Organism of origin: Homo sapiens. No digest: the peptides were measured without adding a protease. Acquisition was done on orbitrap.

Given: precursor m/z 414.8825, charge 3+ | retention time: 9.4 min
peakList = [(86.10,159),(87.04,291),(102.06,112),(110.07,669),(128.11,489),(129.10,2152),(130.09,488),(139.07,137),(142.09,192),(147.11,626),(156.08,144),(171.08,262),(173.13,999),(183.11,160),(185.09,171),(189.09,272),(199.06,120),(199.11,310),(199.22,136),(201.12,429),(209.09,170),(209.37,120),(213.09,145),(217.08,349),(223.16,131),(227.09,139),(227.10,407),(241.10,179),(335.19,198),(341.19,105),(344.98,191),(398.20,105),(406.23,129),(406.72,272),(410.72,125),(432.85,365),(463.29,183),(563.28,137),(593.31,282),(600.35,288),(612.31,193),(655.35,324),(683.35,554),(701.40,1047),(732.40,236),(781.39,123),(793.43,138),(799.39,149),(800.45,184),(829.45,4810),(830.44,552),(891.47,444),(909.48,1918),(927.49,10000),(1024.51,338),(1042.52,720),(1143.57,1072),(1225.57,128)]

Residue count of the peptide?
The peptide is 11 residues long.

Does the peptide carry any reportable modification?
None to report.

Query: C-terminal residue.
That is lysine (K).

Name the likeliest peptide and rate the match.
VTDPETHKSTK
Confidence: 99%
Alternative assignments: nothing close

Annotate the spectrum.
- 102.06: imm(E)
- 110.07: imm(H)
- 129.10: y1-H2O
- 130.09: y1-NH3
- 147.11: y1
- 171.08: internal-ST-H2O
- 173.13: a2
- 183.11: b2-H2O
- 185.09: internal-DP-CO
- 189.09: internal-ST
- 199.11: internal-PE-CO
- 201.12: b2
- 209.09: internal-PE-H2O
- 213.09: internal-DP
- 217.08: internal-TD
- 227.10: internal-PE
- 335.19: y3
- 406.72: y7-H2O++
- 463.29: y4
- 563.28: y10-H2O++
- 593.31: internal-PETHK
- 600.35: y5
- 701.40: y6
- 830.44: y7
- 909.48: y8-H2O
- 927.49: y8
- 1024.51: y9-H2O
- 1042.52: y9
- 1143.57: y10

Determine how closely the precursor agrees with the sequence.
The calculated m/z equals 414.8823; accordingly, the error equals +0.4 ppm.

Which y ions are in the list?
y1, y3, y4, y5, y6, y7, y8, y9 and y10.

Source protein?
FXYD domain-containing ion transport regulator 5 (FXYD5, Q96DB9), residues 86 to 96.